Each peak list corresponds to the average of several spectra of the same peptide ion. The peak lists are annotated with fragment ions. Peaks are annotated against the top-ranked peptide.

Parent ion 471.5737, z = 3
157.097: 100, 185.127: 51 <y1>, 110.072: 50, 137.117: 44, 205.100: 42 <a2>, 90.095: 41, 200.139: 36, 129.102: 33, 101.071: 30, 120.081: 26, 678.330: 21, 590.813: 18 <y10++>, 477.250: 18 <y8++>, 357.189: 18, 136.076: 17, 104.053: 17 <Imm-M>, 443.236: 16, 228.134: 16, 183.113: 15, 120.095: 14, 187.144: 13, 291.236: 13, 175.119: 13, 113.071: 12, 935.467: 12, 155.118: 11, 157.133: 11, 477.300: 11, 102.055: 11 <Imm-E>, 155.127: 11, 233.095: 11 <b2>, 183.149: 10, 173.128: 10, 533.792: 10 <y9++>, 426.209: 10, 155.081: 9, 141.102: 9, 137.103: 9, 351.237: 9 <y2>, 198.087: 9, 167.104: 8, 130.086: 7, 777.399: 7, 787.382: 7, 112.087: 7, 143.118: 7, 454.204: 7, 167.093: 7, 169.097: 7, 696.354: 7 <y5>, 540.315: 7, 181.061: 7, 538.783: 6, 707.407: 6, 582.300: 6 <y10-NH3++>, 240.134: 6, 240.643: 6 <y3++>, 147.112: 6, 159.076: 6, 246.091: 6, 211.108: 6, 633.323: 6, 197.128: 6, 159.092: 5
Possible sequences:
* TMNLGTVSEER(+10)R(+10), 0.99
Modified residues: a heavy SILAC label on R11 and a heavy SILAC label on R12; Formula: C43[13C]12H97N11[15N]8O21S; Calculated mass: 1411.6993 Da; Cleavages seen: 7 of 11; Protein match: Aerobic respiration control protein ArcA (arcA, P0A9Q1); Order not shown by the fragments: T1-M2, G5-V7, S8-E9

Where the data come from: The sample originates from Escherichia coli. The technique used to fragment the peptides was HCD.